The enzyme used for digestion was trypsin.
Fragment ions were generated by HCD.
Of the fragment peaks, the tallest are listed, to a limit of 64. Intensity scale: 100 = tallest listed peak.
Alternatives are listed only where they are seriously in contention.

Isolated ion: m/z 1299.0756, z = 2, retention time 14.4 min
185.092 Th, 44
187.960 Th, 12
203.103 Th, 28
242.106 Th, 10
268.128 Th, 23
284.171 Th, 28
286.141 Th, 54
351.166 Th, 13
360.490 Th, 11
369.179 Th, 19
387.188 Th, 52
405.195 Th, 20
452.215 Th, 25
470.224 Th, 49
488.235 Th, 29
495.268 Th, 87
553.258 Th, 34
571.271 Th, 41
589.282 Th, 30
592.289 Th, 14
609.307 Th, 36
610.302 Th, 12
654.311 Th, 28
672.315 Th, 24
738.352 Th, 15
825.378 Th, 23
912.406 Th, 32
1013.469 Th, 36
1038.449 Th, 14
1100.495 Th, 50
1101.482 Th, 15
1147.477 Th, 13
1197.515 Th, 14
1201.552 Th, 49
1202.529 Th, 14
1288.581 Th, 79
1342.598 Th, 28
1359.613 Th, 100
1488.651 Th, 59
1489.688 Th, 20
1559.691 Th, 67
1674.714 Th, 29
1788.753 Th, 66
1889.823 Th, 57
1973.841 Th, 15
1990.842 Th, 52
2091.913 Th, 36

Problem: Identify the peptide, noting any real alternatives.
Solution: TTTTTTTTNDAEASTSTSSENPNHK, near certain

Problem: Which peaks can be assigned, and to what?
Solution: 284.171: y2; 495.268: y4; 609.307: y5; 738.352: y6; 825.378: y7; 912.406: y8; 1013.469: y9; 1100.495: y10; 1201.552: y11; 1288.581: y12; 1359.613: y13; 1488.651: y14; 1559.691: y15; 1674.714: y16; 1788.753: y17; 1889.823: y18; 1990.842: y19; 2091.913: y20; 203.103: b2; 405.195: b4; 1038.449: b10; 592.289: y5-NH3; 1342.598: y13-NH3; 1973.841: y19-NH3; 185.092: b2-H2O; 286.141: b3-H2O; 387.188: b4-H2O; 488.235: b5-H2O; 589.282: b6-H2O

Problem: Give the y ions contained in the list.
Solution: y2, y4, y5, y6, y7, y8, y9, y10, y11, y12, y13, y14, y15, y16, y17, y18, y19 and y20.

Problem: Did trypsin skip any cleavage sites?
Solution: None were missed.